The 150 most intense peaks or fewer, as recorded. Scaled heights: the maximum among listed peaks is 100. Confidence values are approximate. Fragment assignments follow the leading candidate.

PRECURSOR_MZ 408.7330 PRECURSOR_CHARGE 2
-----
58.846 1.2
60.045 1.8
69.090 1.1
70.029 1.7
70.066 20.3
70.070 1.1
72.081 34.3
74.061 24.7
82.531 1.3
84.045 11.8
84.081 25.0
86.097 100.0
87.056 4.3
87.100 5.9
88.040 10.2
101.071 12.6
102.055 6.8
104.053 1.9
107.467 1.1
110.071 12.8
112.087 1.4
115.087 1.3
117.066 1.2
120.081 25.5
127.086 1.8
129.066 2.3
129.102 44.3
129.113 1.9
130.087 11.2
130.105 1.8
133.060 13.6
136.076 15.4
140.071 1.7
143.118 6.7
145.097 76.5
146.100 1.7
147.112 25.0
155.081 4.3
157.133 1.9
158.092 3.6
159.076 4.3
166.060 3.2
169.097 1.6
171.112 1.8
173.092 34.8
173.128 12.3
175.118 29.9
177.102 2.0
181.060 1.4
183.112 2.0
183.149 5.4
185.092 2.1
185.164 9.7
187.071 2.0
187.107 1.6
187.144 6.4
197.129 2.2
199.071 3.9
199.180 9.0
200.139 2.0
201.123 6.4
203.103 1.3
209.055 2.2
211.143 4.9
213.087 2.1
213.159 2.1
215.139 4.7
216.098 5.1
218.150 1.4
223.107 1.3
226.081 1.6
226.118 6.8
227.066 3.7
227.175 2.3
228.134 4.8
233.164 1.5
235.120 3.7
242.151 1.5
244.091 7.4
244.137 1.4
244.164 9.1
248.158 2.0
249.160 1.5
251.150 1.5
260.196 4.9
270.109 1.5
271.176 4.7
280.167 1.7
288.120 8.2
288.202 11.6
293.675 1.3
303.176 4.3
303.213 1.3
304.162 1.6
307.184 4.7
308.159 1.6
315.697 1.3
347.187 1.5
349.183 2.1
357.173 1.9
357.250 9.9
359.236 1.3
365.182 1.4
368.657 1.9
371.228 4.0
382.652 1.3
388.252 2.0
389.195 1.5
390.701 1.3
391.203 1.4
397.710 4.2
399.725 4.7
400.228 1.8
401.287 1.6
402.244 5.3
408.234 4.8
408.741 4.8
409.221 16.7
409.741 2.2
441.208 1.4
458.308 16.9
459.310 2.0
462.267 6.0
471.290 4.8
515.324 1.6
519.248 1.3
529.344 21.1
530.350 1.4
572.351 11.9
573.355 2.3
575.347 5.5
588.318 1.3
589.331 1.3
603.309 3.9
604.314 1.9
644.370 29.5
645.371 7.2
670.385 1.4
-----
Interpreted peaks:
mz,ion
175.118,y1 +R
288.202,y2 +L
401.287,y3 +I
458.308,y4 +G
529.344,y5 +A
644.370,y6 +D
173.092,b2 +TA
288.120,b3 +D
158.092,y1-NH3
271.176,y2-NH3
155.081,b2-H2O
270.109,b3-H2O
74.061,a1
145.097,a2
399.725,precursor-H2O²⁺
101.071,internal-AG-CO
129.066,internal-AG
143.118,internal-GI-CO
159.076,internal-AD-CO
171.112,internal-GI
187.071,internal-AD
199.180,internal-IL-CO
227.175,internal-IL
242.151,internal-AGI
244.091,internal-DAG
357.173,internal-DAGI
86.097,imm. L/I
88.040,imm. D
112.087,imm. R-NH3
129.113,imm. R
87.100,imm. L/I isotope
146.100,a2 isotope
400.228,precursor-H2O²⁺ isotope
459.310,y4 isotope
530.350,y5 isotope
645.371,y6 isotope
Interpretation: TADAGILR
Estimated probability: 0.99
Error: +1.6 ppm
Matched intensity: 46%
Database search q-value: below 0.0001
Order not shown by the fragments: T1-A2

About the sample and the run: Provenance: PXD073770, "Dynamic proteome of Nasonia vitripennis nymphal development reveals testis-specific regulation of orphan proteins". Sampled organism(s): Nasonia vitripennis. Enzymatic digestion was performed using trypsin. The spectra were recorded on Q Exactive HF.